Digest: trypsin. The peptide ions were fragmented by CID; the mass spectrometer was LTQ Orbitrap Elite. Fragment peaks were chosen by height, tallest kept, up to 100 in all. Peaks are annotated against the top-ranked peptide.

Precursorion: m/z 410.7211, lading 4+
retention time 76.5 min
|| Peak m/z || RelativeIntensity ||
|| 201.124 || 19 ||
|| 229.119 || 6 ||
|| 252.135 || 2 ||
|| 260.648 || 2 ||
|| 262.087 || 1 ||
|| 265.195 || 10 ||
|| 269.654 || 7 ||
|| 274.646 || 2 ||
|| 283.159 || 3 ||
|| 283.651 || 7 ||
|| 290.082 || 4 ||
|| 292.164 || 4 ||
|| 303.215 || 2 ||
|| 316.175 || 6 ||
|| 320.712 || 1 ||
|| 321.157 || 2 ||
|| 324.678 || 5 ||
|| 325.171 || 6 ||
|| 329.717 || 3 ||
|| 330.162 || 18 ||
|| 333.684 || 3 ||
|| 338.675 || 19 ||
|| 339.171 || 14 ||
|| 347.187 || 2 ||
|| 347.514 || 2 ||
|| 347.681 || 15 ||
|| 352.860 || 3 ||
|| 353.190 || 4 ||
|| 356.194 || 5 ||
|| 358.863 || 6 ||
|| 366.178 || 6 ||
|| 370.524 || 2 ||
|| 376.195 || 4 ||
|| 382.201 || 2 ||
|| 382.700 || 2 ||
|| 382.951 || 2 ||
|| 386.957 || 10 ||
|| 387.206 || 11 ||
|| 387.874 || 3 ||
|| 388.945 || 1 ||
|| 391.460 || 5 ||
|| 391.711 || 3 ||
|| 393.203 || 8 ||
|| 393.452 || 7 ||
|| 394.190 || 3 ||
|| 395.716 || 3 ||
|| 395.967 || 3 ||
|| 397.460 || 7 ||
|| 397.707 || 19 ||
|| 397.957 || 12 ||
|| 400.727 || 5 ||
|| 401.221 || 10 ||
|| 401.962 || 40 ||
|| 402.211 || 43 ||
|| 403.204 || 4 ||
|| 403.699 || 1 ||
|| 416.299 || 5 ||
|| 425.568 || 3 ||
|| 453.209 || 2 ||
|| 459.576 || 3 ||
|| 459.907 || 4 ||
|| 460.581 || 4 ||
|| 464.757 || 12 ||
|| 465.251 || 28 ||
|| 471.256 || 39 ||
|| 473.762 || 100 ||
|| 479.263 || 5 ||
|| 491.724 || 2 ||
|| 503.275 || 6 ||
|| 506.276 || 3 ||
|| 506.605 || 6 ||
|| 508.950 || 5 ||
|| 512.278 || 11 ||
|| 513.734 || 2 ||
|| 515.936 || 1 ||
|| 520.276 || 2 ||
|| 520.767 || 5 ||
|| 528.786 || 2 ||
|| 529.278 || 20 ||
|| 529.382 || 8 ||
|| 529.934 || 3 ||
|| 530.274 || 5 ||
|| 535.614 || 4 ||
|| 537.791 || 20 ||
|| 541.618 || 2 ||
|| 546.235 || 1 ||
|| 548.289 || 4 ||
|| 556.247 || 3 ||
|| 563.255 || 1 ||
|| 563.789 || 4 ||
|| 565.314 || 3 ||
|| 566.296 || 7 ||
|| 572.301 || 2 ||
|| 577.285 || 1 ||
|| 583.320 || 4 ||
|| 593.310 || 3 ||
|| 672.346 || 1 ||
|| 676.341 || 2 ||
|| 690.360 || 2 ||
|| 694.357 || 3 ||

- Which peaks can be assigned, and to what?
  303.215: y2 +RK; 416.299: y3 +L; 529.382: y4 +L; 265.195: y4^2; 329.717: y5^2 +E; 473.762: y7^2 +QC[Carbamidomethyl]; 316.175: y7^3; 537.791: y8^2 +Q; 358.863: y8^3; 387.874: y9^3 +S; 425.568: y10^3 +L; 471.256: y11^3 +H; 508.950: y12^3 +L; 229.119: b2 +DL; 366.178: b3 +H; 479.263: b4 +L; 566.296: b5 +S; 283.651: b5^2; 694.357: b6 +Q; 347.681: b6^2; 491.724: b8^2 +QC[Carbamidomethyl]; 556.247: b9^2 +E; 320.712: y5-H2O^2; 400.727: y6-H2O^2; 401.221: y6-NH3^2; 464.757: y7-H2O^2; 465.251: y7-NH3^2; 528.786: y8-H2O^2; 529.278: y8-NH3^2; 572.301: y9-H2O^2; 548.289: b5-H2O; 274.646: b5-H2O^2; 676.341: b6-H2O; 338.675: b6-H2O^2; 339.171: b6-NH3^2; 201.124: a2; 262.087: C[Carbamidomethyl]E-CO internal; 290.082: C[Carbamidomethyl]E internal

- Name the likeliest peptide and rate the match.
  * DLHLSQQC[Carbamidomethyl]ELLRK (confidence 0.99)

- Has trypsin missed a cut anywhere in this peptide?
  Number missed: 1, directly after R12.

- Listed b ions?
  b2, b3, b4, b5, b6, b8 and b9.

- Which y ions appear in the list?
  y2, y3, y4, y5, y7, y8, y9, y10, y11 and y12.

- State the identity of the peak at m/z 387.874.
  m/z 387.874, ion y9^3, the last 9 residues (SQQCELLRK), charge 3+.